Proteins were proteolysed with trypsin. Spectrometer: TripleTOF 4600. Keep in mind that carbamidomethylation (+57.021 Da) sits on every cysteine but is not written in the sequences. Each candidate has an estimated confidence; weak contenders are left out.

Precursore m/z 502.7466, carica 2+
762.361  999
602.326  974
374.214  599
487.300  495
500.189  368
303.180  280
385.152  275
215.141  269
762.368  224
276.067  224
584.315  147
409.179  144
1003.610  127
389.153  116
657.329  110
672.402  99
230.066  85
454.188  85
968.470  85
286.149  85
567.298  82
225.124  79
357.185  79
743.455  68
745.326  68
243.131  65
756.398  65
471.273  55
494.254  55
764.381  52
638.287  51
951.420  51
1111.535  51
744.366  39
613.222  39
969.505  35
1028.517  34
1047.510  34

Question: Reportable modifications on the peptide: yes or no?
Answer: No modification to report.

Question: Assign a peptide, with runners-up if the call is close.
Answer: ELCDLAQR
Probability correct: 99%

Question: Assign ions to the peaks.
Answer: y6 at 762.361, y5 at 602.326, y3 at 374.214, y4 at 487.300, b4-H2O at 500.189, y2 at 303.180, b3-H2O at 385.152, a2 at 215.141, internal CD at 276.067, y5-H2O at 584.315, internal LCD at 389.153, y2-NH3 at 286.149, b2-H2O at 225.124, y3-NH3 at 357.185, y6-NH3 at 745.326, b2 at 243.131

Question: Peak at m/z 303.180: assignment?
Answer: The signal at m/z 303.180 corresponds to y2, namely the last 2 residues (QR), charge 1+.

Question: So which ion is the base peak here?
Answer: Ion y6 is the peak at m/z 762.361: the last 6 residues (CDLAQR), charge 1+.

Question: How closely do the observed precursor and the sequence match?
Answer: Compared with the calculated m/z (502.7451), the error amounts to +3.0 ppm.